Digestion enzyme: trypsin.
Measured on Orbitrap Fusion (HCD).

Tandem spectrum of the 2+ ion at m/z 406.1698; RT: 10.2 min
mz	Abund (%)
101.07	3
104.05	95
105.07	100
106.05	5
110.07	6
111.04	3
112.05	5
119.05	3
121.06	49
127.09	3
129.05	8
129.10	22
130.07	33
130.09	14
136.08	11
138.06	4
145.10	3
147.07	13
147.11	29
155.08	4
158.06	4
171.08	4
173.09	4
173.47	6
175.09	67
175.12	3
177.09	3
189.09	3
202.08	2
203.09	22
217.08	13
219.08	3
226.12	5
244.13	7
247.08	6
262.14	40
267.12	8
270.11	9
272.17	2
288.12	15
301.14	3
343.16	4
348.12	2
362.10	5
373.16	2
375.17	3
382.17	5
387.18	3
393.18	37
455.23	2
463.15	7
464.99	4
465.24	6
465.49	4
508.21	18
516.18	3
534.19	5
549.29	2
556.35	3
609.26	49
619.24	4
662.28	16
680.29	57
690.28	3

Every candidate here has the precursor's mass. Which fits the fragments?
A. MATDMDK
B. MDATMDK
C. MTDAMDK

Best fit: A

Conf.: very high
Annotation:
147.11  y1
262.14  y2
393.18  y3
508.21  y4
609.26  y5
680.29  y6
203.09  b2
129.10  y1-H2O
130.09  y1-NH3
244.13  y2-H2O
375.17  y3-H2O
662.28  y6-H2O
175.09  a2
145.10  int(AT-CO)
155.08  int(AT-H2O)
173.09  int(AT)
189.09  int(TD-CO)
217.08  int(TD)
219.08  int(DM-CO)
247.08  int(DM)
270.11  int(ATD-H2O)
288.12  int(ATD)
348.12  int(TDM)
362.10  int(DMD)
463.15  int(TDMD)
104.05  immonium M